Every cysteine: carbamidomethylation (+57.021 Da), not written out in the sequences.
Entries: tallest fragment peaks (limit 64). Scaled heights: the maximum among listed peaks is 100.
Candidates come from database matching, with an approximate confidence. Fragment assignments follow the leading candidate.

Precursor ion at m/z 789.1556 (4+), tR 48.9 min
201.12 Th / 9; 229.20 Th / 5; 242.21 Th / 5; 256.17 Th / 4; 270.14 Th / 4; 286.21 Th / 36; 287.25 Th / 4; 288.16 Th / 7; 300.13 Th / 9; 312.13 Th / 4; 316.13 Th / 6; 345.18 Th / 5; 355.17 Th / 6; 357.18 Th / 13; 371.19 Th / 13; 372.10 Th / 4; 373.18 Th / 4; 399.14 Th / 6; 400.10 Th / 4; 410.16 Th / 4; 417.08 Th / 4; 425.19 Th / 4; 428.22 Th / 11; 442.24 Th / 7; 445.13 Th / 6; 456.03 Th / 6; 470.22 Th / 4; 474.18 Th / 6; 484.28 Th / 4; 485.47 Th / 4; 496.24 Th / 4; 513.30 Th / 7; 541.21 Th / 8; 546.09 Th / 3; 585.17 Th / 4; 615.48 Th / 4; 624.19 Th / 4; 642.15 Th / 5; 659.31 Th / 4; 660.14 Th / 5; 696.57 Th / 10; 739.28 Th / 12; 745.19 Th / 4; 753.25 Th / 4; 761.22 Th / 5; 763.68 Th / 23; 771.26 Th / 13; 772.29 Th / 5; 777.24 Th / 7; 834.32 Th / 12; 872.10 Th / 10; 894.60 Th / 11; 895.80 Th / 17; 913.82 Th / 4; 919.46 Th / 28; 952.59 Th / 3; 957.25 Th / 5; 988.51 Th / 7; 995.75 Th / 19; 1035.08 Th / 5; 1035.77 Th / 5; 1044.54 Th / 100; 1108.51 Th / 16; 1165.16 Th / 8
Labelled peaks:
- 286.21: b(3)
- 371.19: a(4)
- 399.14: b(4)
- 428.22: y(3)-17
- 445.13: y(3)
- 470.22: b(5)
- 541.21: b(6)
- 696.57: y(18)^3
- 739.28: y(19)^3
- 763.68: y(13)^2
- 834.32: y(22)^3
- 872.10: y(23)^3
- 894.60: y(15)^2
- 895.80: y(24)^3
- 919.46: b(18)^2 or y(25)^3
- 995.75: y(17)^2
- 1108.51: y(19)^2
Proposed sequence: GLDIAALGDIKPSDFDAHSSLIQNETNRR (99%)
Calculated mass: 3152.5851 Da
Share of listed intensity explained: 41%
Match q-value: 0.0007
Protein match: Galactokinase (galK, P39574)
Protein positions: 241-269

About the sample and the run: Origin (species): Bacillus subtilis subsp. subtilis NCIB 3610 = ATCC 6051 = DSM 10. Sample details: strain: NCIB 3610; material: pellicle biofilm cells; time: 32 h. Digestion enzyme: trypsin. The spectra were recorded with HCD fragmentation. Fragment m/z values are accurate only to about 0.5.